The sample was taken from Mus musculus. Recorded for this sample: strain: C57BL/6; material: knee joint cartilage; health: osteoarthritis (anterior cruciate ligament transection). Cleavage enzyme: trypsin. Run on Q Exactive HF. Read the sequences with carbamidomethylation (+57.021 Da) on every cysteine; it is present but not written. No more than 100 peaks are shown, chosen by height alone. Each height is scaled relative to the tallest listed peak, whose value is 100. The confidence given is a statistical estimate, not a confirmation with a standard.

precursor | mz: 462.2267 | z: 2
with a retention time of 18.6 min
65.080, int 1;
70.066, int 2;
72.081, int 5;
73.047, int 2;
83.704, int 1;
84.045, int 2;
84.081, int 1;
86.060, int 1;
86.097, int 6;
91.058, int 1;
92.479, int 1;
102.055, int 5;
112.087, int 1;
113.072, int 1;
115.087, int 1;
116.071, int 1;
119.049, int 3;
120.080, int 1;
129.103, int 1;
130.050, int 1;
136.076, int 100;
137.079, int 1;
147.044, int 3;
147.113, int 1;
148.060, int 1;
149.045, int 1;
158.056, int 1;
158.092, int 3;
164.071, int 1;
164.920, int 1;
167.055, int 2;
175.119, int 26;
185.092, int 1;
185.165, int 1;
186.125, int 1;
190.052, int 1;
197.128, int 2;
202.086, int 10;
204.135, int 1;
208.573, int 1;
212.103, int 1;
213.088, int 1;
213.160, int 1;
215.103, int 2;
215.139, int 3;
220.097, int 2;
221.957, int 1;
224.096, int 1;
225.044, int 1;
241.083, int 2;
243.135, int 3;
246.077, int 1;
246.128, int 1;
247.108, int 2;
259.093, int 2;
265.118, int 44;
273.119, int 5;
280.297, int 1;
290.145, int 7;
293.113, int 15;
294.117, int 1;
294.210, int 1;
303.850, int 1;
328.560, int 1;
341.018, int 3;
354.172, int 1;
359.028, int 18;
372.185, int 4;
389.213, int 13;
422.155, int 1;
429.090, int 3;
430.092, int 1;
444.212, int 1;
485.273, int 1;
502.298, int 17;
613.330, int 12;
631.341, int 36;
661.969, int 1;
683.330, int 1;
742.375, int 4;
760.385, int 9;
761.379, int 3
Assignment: YEEIVDR
Confidence in the match: secure, 98%
Modified residues: none | Formula: C40H62N10O15 | Monoisotopic mass: 922.4396 Da | Explained intensity: 81% | Bond coverage: 6 of 6 | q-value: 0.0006 | Order not fixed by the main ion series: none
Assignments:
- 72.08: imm. V
- 84.05: imm. E-H2O
- 86.10: imm. L/I
- 102.06: imm. E
- 112.09: imm. R-NH3
- 136.08: imm. Y
- 137.08: imm. Y isotope
- 158.09: y1-NH3
- 175.12: y1
- 185.17: internal IV-CO
- 213.16: internal IV
- 215.10: internal VD
- 215.14: internal EI-CO
- 241.08: internal EE-H2O
- 243.14: internal EI
- 259.09: internal EE
- 265.12: a2
- 273.12: y2-NH3
- 290.15: y2
- 293.11: b2
- 294.12: b2 isotope
- 372.19: y3-NH3
- 389.21: y3
- 422.16: b3
- 485.27: y4-NH3
- 502.30: y4
- 613.33: y5-H2O
- 631.34: y5
- 742.38: y6-H2O
- 760.39: y6